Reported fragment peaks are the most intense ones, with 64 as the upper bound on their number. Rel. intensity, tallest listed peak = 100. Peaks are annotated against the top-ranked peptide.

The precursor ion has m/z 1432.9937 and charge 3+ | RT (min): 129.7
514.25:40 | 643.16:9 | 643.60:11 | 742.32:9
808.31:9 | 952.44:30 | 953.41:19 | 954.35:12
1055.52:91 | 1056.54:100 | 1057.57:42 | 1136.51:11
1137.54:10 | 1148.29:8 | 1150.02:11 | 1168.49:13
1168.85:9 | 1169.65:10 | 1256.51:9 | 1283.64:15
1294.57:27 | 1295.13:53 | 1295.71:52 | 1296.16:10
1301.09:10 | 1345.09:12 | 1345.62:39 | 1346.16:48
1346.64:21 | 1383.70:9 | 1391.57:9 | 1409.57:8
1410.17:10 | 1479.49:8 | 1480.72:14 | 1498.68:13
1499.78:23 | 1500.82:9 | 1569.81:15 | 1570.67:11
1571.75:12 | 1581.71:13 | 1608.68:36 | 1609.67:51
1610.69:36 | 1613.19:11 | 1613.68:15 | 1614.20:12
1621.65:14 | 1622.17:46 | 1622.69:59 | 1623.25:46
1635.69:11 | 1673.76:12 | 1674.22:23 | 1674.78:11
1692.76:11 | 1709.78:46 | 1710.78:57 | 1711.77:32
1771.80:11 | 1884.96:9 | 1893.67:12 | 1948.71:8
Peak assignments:
514.25 → y4
742.32 → y6 +VE
1055.52 → y9 +PSE
1168.49 → y10 +L
1383.70 → y12 +TN
1498.68 → y13 +D
1569.81 → y14 +A
1345.62 → y25^2+
1410.17 → y26^2+ +E
1581.71 → y30^2+
1673.76 → y32^2+ +PS
808.31 → b5
952.44 → b7 +GS
1136.51 → b9 +PS
1294.57 → b11 +GT
1479.49 → b13 +NA
1608.68 → b14 +E
1709.78 → b15 +T
1622.17 → b30^2+
1480.72 → y13-H2O
1692.76 → b15-NH3
953.41 → b7 M+1
1570.67 → y14 M+1
1710.78 → b15 M+1
Best hit: (tmtpro)-GDSEDGSPSGTNAETPSGDDFSLSLADTNLPSEVEPELR
ID confidence: good, 90%
Modified residues: a TMTpro tag on the N-terminus | Elemental formula: C172[13C]7H279N45[15N]2O75 | Calculated monoisotopic mass: 4295.9638 Da | Intensity explained: 40% | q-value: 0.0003 | From protein: Protein Njmu-R1 (C17orf75, Q9HAS0) | Protein's organism: Homo sapiens | Order not fixed by the main ion series: G1-D5, G6-S7, P8-S9, G10-T11, N12-A13, P16-L25, T28-N29, P31-E33, V34-E35, P36-R39

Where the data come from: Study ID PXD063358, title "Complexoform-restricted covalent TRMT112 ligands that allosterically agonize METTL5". Organism: Homo sapiens. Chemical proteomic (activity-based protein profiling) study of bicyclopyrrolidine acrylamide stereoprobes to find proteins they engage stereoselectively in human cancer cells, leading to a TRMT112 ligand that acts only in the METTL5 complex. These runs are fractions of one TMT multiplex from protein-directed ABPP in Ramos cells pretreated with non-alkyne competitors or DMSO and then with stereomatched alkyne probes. Conditions of this sample: strain: Ramos; material: cells; extract: streptavidin enrichment of probe-labelled proteins (protein-directed ABPP); method: TMT multiplex, MS3, Orbitrap; multiplexed conditions: DMSO or competitors FWG-1A, FWG-1B, FWG-2A, FWG-2B (50 µM, 3 h) followed by alkyne probes FWG-3A, FWG-3B, FWG-4A, FWG-4B (10 µM, 1 h); fraction: 03. Protease: trypsin. How were the ions fragmented? By CID. MS2 resolution: low (0.5 m/z tolerance).